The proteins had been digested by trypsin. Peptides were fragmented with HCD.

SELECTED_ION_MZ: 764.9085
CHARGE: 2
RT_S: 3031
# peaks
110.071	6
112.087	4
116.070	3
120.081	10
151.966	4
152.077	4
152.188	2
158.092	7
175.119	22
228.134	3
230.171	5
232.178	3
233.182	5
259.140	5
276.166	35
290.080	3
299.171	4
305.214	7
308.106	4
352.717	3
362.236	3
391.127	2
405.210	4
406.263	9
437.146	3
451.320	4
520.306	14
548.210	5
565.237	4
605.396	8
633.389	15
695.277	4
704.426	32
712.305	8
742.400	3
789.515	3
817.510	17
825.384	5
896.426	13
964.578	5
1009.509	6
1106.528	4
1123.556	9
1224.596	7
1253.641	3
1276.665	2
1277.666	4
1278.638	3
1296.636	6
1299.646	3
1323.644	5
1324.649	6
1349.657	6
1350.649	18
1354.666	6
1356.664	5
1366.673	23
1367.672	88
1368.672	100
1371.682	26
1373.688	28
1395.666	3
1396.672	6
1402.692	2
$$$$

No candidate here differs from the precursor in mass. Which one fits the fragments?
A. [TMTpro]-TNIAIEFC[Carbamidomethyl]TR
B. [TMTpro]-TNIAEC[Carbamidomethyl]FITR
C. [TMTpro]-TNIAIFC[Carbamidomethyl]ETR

Option C, [TMTpro]-TNIAIFC[Carbamidomethyl]ETR. Matches among the b and y ions: 13 for A, 11 for B and 16 for C.

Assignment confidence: 0.99
Fragment matches:
- 112.087: imm R-NH3
- 120.081: imm F
- 158.092: y1-NH3
- 175.119: y1
- 259.140: y2-NH3
- 276.166: y2
- 299.171: NIA internal
- 305.214: tag ion
- 391.127: C[Carbamidomethyl]ET internal
- 405.210: y3
- 406.263: b1
- 437.146: FC[Carbamidomethyl]E internal
- 520.306: b2
- 548.210: y4-NH3
- 565.237: y4
- 605.396: a3
- 633.389: b3
- 695.277: y5-NH3
- 704.426: b4
- 712.305: y5
- 789.515: a5
- 817.510: b5
- 825.384: y6
- 896.426: y7
- 964.578: b6
- 1009.509: y8
- 1106.528: y9-NH3
- 1123.556: y9
- 1253.641: b8